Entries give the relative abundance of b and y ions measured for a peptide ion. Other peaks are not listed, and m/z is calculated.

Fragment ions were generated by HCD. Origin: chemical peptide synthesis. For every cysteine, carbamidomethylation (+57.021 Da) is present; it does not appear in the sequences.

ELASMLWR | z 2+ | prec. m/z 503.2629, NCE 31
[175.119, 24] = y1, [243.134, 22] = b2,
[303.165, 3] = y4++, [314.171, 2] = b3,
[346.681, 2] = y5++, [361.198, 36] = y2,
[474.282, 57] = y3, [605.323, 44] = y4,
[692.355, 75] = y5, [763.392, 100] = y6,
[876.476, 3] = y7

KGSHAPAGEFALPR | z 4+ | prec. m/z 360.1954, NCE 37
[136.589, 4] = y2++, [175.119, 76] = y1,
[186.124, 2] = b2, [205.611, 2] = b4++,
[241.130, 4] = b5++, [272.172, 100] = y2,
[289.656, 4] = b6++, [325.174, 6] = b7++,
[353.685, 11] = b8++, [385.256, 33] = y3,
[410.215, 13] = b4, [418.206, 8] = b9++,
[456.293, 30] = y4, [481.252, 40] = b5,
[583.309, 3] = y11++, [603.361, 5] = y5,
[649.342, 5] = b7, [706.363, 12] = b8,
[789.425, 1] = y7, [835.406, 23] = b9,
[982.474, 2] = b10

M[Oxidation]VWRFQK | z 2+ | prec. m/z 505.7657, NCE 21
[147.113, 66] = y1, [247.111, 48] = b2,
[275.171, 11] = y2, [382.714, 7] = y5++,
[422.240, 14] = y3, [432.248, 5] = y6++,
[432.713, 44] = b6++, [433.190, 25] = b3,
[578.341, 15] = y4, [589.292, 21] = b4,
[736.360, 23] = b5, [764.420, 100] = y5,
[863.489, 9] = y6, [864.419, 87] = b6

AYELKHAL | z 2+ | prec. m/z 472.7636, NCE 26
[132.102, 8] = y1, [203.139, 17] = y2,
[235.108, 57] = b2, [340.198, 33] = y3,
[355.713, 17] = y6++, [364.150, 22] = b3,
[371.698, 18] = b6++, [407.216, 28] = b7++,
[437.245, 62] = y7++, [468.293, 24] = y4,
[477.234, 4] = b4, [581.377, 46] = y5,
[605.329, 2] = b5, [710.420, 100] = y6,
[742.388, 10] = b6, [813.425, 7] = b7,
[873.483, 8] = y7

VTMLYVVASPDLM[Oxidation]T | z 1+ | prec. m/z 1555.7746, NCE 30
[267.101, 21] = y2, [332.164, 6] = b3,
[380.185, 10] = y3, [445.248, 21] = b4,
[495.212, 5] = y4, [592.265, 100] = y5,
[608.311, 37] = b5, [707.380, 40] = b6,
[806.448, 8] = b7, [849.402, 4] = y8,
[877.485, 6] = b8

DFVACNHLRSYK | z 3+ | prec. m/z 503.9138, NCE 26
[147.113, 1] = y1, [263.103, 20] = b2,
[362.171, 3] = b3, [397.208, 1] = y3,
[459.251, 2] = y7++, [539.267, 12] = y8++,
[553.309, 2] = y4, [574.785, 79] = y9++,
[624.319, 100] = y10++, [666.393, 2] = y5,
[697.854, 1] = y11++, [803.452, 2] = y6,
[917.495, 2] = y7

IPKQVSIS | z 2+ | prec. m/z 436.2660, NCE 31
[106.050, 48] = y1, [211.144, 8] = b2,
[219.134, 17] = y2, [327.203, 14] = b6++,
[339.239, 9] = b3, [379.724, 32] = y7++,
[467.298, 12] = b4, [533.293, 5] = y5,
[566.366, 13] = b5, [653.398, 100] = b6,
[661.388, 15] = y6, [758.441, 50] = y7,
[766.482, 9] = b7

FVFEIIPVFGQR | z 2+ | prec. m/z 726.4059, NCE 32
[175.119, 4] = y1, [247.144, 24] = b2,
[352.198, 3] = y6++, [360.199, 2] = y3,
[394.213, 9] = b3, [507.267, 4] = y4,
[523.255, 17] = b4, [606.336, 2] = y5,
[636.339, 5] = b5, [703.389, 100] = y6,
[816.473, 38] = y7, [929.557, 24] = y8,
[1058.599, 15] = y9, [1205.668, 22] = y10